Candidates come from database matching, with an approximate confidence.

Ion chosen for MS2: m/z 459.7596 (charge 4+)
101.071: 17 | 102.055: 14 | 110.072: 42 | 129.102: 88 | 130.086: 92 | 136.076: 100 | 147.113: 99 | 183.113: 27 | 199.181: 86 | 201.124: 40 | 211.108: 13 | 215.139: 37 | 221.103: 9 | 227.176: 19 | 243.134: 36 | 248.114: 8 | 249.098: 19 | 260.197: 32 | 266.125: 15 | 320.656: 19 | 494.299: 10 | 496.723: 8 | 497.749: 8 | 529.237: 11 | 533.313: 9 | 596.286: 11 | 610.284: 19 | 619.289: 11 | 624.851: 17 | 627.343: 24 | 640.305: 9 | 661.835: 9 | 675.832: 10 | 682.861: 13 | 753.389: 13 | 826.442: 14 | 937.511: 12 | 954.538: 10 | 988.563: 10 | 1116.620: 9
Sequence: LLEVQHQALRDC[Carbamidomethyl]LIK - 99%
Modifications: carbamidomethylation on C12
Elemental formula: C80H138N24O23S
Theoretical neutral mass: 1835.0087 Da
Mass error: +0.3 ppm
Matched intensity: 61%
Bonds covered: 7 of 14
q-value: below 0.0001
Interpreted peaks: 101.071 [imm. Q], 102.055 [imm. E], 110.072 [imm. H], 129.102 [y1-H2O], 130.086 [y1-NH3], 147.113 [y1], 199.181 [a2], 215.139 [LE-CO internal], 227.176 [b2], 243.134 [LE internal], 260.197 [y2], 266.125 [QH internal], 533.313 [y4], 627.343 [y10++], 682.861 [y11-NH3++], 988.563 [y8], 1116.620 [y9]

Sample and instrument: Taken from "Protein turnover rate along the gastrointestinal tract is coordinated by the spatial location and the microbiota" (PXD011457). Sample organism: Mus musculus. Conditions of this sample: fraction: SAX fraction pH 3. The proteins were cleaved with trypsin. Fragmentation was done with HCD.